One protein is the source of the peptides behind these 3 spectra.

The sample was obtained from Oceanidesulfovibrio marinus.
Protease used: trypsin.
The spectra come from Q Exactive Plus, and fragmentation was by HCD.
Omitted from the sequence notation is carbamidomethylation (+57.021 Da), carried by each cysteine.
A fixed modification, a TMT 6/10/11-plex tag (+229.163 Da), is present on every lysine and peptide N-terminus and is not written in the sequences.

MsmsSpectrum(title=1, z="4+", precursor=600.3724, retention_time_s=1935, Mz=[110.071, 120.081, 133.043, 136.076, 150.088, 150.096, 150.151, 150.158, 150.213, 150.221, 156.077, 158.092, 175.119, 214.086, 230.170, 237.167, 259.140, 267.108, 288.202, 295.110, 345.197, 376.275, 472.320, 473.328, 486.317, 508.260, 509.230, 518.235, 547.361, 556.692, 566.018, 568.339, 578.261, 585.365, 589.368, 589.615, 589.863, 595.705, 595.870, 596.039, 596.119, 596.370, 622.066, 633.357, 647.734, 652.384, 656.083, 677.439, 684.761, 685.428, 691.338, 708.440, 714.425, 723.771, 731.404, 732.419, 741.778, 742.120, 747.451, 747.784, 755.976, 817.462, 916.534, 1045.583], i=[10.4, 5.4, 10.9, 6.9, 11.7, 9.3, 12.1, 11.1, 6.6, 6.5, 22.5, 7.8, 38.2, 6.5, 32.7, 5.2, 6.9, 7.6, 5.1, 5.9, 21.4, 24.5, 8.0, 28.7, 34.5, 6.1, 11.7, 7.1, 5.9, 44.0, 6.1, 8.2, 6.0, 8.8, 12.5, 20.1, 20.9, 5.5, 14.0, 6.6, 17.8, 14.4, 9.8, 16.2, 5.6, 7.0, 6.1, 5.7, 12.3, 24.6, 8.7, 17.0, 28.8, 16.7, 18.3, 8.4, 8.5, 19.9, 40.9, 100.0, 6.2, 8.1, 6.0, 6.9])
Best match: DIGVKPELKPVTSATR, probability 99%
Annotated peaks: y1 (175.119), y7 (731.404), y11(2+) (714.425), y12(3+) (595.705), y14(3+) (647.734), y15(3+) (685.428), b1 (345.197), b5(2+) (486.317), b9(3+) (556.692), b11(3+) (622.066), b13(3+) (684.761), b14(3+) (708.440), b15(3+) (742.120), y1-17 (158.092), y2-17 (259.140), precursor-18(4+) (595.870), precursor-17(4+) (596.119), cleaved tag (230.170), y12(3+)+i (596.039), precursor-17(4+)+i (596.370)

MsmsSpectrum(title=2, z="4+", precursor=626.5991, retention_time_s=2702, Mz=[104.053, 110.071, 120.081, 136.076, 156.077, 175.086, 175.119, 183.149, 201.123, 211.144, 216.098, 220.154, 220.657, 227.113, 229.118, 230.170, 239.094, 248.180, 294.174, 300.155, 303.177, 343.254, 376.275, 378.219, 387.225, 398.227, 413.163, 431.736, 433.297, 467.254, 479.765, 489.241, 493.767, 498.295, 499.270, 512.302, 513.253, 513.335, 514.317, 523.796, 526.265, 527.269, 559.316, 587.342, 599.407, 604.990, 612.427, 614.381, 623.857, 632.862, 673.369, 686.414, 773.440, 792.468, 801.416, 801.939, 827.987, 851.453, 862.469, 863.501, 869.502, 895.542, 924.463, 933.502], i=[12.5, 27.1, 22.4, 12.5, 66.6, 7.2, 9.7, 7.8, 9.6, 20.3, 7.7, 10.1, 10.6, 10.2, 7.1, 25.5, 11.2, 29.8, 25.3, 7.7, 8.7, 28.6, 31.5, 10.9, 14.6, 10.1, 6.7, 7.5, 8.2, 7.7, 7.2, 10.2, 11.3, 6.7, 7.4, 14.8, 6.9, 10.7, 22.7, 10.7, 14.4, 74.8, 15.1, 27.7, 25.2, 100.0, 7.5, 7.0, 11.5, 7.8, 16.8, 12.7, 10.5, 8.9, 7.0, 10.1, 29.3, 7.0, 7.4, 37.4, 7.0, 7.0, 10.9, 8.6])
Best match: IPM[Oxidation]VSQGSIDLAIATM[Oxidation]THK, probability 99%
Annotated peaks: y1 (376.275), y2 (513.335), y3 (614.381), y5 (862.469), y5(2+) (431.736), y6 (933.502), y6(2+) (467.254), y7(2+) (523.796), y8(2+) (559.316), y10(2+) (673.369), y13(2+) (801.939), b1 (343.254), b3 (587.342), b4 (686.414), b5 (773.440), y6-64 (869.502), int(DLA) (300.155), immonium M (104.053), immonium H (110.071), cleaved tag (230.170)

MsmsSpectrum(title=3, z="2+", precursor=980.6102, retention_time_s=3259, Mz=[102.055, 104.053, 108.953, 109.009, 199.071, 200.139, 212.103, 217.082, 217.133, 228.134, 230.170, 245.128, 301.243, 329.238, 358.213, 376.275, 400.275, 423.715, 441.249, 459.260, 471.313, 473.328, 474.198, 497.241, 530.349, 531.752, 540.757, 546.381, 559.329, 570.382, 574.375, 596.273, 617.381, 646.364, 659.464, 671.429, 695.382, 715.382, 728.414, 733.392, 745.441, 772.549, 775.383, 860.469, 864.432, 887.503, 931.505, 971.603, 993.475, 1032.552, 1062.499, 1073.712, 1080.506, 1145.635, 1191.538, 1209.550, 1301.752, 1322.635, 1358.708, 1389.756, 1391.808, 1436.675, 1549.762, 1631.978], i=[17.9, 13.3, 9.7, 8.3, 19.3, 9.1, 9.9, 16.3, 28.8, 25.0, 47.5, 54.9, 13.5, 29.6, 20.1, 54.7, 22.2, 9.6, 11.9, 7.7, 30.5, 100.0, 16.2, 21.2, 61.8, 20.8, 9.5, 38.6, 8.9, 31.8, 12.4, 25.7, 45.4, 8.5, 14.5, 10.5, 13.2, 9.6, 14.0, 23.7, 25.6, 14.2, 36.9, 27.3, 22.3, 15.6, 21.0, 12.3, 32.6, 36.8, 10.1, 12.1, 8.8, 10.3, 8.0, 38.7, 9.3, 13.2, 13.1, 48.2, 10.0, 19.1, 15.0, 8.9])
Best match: VAAVTTDSTILLGLK, probability 99%
Annotated peaks: y1 (376.275), y3 (546.381), y4 (659.464), y5 (772.549), y8 (1073.712), y14 (1631.978), b1 (329.238), b2 (400.275), b3 (471.313), b4 (570.382), b5 (671.429), b7 (887.503), b11 (1301.752), a1 (301.243), precursor-18(2+) (971.603), cleaved tag (230.170)
Probable second peptide in the scan: ELSSSMESEINLPFITADQSGPK/3 at m/z 980.18, with y2 (473.328), y3 (530.349), b3 (559.329), y4 (617.381), b4 (646.364), b5 (733.392), y5 (745.441), y6 (860.469), b6 (864.432), y7 (931.505), b7 (993.475), y8 (1032.552), b8 (1080.506), y9 (1145.635), b9 (1209.550), b10 (1322.635), y11 (1389.756), b11 (1436.675), b12 (1549.762)

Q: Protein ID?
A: Amino acid ABC transporter substrate-binding protein (DQK91_12575, A0A6P1ZHA6).

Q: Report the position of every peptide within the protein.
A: DIGVKPELKPVTSATR (71-86), IPMVSQGSIDLAIATMTHK (87-105), VAAVTTDSTILLGLK (183-197).

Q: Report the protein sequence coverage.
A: 18%, that is 50 of 272 residues.